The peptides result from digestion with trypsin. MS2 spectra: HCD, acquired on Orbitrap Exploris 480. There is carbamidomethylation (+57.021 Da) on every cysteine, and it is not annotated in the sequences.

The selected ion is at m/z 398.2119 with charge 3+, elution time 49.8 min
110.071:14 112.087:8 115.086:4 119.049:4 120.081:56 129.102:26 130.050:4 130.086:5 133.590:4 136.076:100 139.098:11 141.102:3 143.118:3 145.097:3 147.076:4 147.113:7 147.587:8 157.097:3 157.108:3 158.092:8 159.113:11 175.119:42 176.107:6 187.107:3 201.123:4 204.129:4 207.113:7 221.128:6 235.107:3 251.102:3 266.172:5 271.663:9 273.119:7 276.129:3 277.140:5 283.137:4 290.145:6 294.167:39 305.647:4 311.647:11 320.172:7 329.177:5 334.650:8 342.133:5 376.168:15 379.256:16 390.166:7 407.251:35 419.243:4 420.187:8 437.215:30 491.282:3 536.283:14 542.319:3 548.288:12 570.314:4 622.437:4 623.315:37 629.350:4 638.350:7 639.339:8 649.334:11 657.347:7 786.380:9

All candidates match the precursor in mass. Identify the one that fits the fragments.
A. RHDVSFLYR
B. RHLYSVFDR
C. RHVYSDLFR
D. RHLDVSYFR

B

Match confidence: 0.99
Peak assignments: 175.12 is y1 | 290.15 is y2 | 437.22 is y3 | 536.28 is y4 | 623.32 is y5 | 786.38 is y6 | 294.17 is b2 | 147.59 is b2++ | 407.25 is b3 | 204.13 is b3++ | 570.31 is b4 | 657.35 is b5 | 329.18 is b5++ | 157.11 is y1-H2O | 158.09 is y1-NH3 | 273.12 is y2-NH3 | 420.19 is y3-NH3 | 277.14 is b2-NH3 | 639.34 is b5-H2O | 320.17 is b5-H2O++ | 266.17 is a2 | 379.26 is a3 | 542.32 is a4 | 629.35 is a5 | 159.11 is internal SV-CO | 187.11 is internal SV | 251.10 is internal YS | 110.07 is Imm-H | 112.09 is Imm-R-NH3 | 120.08 is Imm-F | 136.08 is Imm-Y